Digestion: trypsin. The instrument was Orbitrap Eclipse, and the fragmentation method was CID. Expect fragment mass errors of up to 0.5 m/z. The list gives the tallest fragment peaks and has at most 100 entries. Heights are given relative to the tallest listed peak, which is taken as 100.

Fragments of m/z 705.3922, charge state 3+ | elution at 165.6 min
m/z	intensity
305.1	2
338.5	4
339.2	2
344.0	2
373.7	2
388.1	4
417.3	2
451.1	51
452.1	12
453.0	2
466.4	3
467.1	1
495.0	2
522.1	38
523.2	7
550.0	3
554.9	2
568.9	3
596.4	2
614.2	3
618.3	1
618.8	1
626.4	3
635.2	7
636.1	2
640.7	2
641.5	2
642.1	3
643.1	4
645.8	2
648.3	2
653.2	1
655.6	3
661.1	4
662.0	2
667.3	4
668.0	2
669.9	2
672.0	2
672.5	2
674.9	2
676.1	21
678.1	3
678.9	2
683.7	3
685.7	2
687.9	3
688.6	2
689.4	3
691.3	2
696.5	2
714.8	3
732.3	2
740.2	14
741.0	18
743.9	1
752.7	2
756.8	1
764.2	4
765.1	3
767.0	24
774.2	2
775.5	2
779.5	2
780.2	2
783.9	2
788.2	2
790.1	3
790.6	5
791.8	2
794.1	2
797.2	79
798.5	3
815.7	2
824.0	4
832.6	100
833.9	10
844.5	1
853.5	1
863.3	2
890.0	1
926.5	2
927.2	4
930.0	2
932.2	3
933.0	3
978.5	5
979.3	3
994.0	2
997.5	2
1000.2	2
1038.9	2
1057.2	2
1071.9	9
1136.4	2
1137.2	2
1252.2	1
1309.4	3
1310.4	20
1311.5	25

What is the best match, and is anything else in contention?
1) (tmtpro)-EGDNIVGFDVELAK(tmtpro) 99%

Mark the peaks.
451.1 = y1 | 522.1 = y2 | 635.2 = y3 | 764.2 = y4 | 978.5 = y6 | 932.2 = b6 | 1136.4 = b8 | 568.9 = b8²⁺ | 676.1 = b10²⁺ | 740.2 = b11²⁺ | 797.2 = b12²⁺ | 832.6 = b13²⁺ | 452.1 = y1 iso1 | 523.2 = y2 iso1 | 636.1 = y3 iso1 | 979.3 = y6 iso1 | 1137.2 = b8 iso1